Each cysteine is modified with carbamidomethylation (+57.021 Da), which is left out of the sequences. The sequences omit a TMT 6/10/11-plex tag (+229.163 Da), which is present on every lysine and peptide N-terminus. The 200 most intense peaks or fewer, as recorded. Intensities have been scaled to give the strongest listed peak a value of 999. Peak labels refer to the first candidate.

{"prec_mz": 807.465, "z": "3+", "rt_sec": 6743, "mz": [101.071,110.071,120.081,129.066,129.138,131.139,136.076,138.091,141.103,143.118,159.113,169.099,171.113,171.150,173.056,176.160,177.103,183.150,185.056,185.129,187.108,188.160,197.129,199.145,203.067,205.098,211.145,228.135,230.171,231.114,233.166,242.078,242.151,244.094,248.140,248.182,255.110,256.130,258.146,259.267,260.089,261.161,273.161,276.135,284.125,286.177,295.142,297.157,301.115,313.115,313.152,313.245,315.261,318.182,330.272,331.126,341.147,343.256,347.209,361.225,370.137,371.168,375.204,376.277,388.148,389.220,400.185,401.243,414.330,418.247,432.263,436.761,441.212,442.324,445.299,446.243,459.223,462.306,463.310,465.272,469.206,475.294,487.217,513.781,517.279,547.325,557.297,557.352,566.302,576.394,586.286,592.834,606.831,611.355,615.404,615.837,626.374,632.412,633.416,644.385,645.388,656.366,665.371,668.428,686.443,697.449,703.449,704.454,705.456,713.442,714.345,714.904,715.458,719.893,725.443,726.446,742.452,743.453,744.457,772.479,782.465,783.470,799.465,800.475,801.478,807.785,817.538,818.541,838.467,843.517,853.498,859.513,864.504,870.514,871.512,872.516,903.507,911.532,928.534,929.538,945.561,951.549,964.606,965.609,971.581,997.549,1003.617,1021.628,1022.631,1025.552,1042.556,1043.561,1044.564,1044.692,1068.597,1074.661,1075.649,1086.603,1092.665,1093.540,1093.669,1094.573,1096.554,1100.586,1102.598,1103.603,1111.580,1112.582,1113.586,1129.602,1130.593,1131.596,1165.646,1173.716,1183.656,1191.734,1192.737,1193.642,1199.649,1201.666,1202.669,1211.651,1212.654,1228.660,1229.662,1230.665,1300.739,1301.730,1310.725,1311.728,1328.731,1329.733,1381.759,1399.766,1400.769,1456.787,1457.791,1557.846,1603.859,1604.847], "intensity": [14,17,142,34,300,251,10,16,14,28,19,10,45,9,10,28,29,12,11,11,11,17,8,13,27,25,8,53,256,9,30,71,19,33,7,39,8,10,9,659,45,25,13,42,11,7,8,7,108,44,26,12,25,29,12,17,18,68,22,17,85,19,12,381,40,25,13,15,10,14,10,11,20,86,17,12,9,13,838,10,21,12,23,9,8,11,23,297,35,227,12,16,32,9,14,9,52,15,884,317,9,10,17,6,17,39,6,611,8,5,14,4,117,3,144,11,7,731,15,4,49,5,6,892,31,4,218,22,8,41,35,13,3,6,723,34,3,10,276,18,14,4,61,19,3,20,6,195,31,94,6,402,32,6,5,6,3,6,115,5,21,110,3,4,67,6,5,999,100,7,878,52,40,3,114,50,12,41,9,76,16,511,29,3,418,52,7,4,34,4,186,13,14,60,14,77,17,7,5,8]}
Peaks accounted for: 376.277 is y1 | 463.310 is y2 | 576.394 is y3 | 633.416 is y4 | 704.454 is y5 | 817.538 is y6 | 964.606 is y7 | 1021.628 is y8 | 1092.665 is y9 | 1191.734 is y10 | 343.256 is b1 | 442.324 is b2 | 557.352 is b3 | 644.385 is b4 | 743.453 is b5 | 800.475 is b6 | 871.512 is b7 | 928.534 is b8 | 1043.561 is b9 | 1130.593 is b10 | 1229.662 is b11 | 1328.731 is b12 | 1399.766 is b13 | 1456.787 is b14 | 1603.859 is b15 | 445.299 is y2-H2O | 615.404 is y4-H2O | 686.443 is y5-H2O | 1003.617 is y8-H2O | 1074.661 is y9-H2O | 1075.649 is y9-NH3 | 1173.716 is y10-H2O | 626.374 is b4-H2O | 725.443 is b5-H2O | 782.465 is b6-H2O | 853.498 is b7-H2O | 1025.552 is b9-H2O | 1112.582 is b10-H2O | 1211.651 is b11-H2O | 1310.725 is b12-H2O | 1381.759 is b13-H2O | 315.261 is a1 | 414.330 is a2 | 715.458 is a5 | 772.479 is a6 | 843.517 is a7 | 1102.598 is a10 | 1201.666 is a11 | 1300.739 is a12 | 101.071 is int(GA-CO) | 129.066 is int(GA) | 143.118 is int(VA-CO) | 159.113 is int(SV-CO) | 169.099 is int(SV-H2O) | 171.113 is int(VA) | 171.150 is int(VV-CO) | 173.056 is int(GD) | 177.103 is int(GF-CO) | 185.056 is int(N(+0.98)S-H2O) | 185.129 is int(LA) | 187.108 is int(SV) | 199.145 is int(VV) | 203.067 is int(N(+0.98)S) | 205.098 is int(GF) | 228.135 is int(VGA) | 233.166 is int(FL-CO) | 242.078 is int(GDS-H2O) | 242.151 is int(LAG) | 244.094 is int(AGD) | 258.146 is int(GIS) | 260.089 is int(GDS) | 261.161 is int(FL) | 276.135 is int(AGF) | 286.177 is int(SVV) | 301.115 is int(GAGD) | 318.182 is int(GFL) | 331.126 is int(AGDS) | 375.204 is int(VAGF) | 389.220 is int(AGFL) | 120.081 is imm(F) | 230.171 is intact tag | 129.138 is reporter | 131.139 is reporter | 645.388 is b4 isotope | 705.456 is y5 isotope | 726.446 is b5-H2O isotope | 744.457 is b5 isotope | 783.470 is b6-H2O isotope | 801.478 is b6 isotope | 818.541 is y6 isotope | 872.516 is b7 isotope | 929.538 is b8 isotope | 965.609 is y7 isotope | 1022.631 is y8 isotope | 1044.564 is b9 isotope | 1093.669 is y9 isotope | 1103.603 is a10 isotope | 1113.586 is b10-H2O isotope | 1131.596 is b10 isotope | 1192.737 is y10 isotope | 1202.669 is a11 isotope | 1212.654 is b11-H2O isotope | 1230.665 is b11 isotope | 1311.728 is b12-H2O isotope | 1329.733 is b12 isotope | 1400.769 is b13 isotope | 1457.791 is b14 isotope
Top hit: LVN(+0.98)SVGAGDSVVAGFLAGISK
Confidence in the match: firm
Formula: C103[13C]8H184N24[15N]2O33
Theoretical neutral mass: 2419.3728 Da
Share of listed intensity explained: 86%
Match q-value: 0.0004
Protein's organism: Bacillus subtilis
Observed mass: 2419.373 Da
Order taken from the database: none

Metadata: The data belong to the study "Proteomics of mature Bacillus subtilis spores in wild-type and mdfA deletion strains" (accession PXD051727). The sample is from Bacillus subtilis PY79. Recorded for this sample: strain: PY79; material: mature spores; extract: high pH reversed-phase peptide fraction; fraction: 7. The peptides result from digestion with trypsin. The measurements were made on Orbitrap Fusion.